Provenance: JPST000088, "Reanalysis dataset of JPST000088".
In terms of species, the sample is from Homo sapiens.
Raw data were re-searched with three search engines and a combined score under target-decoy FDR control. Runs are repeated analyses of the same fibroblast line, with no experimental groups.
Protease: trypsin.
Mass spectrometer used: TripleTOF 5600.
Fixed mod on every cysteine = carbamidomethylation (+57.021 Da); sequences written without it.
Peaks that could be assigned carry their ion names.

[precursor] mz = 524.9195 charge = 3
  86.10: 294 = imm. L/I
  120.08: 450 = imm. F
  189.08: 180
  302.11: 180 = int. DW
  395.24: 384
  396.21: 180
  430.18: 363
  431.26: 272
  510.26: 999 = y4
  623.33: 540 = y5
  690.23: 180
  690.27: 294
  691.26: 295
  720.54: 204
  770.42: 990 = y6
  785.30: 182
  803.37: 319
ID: QDWMELFIDTFK
Confidence in the match: fairly high, 90%
Modified residues: none | Chemical formula: C74H105N15O21S | Bonds covered: 3 of 11 | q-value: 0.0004 | Organism: Homo sapiens | Observed mass: 1571.737 Da | Residues the ladder does not order: Q1-L6, D9-K12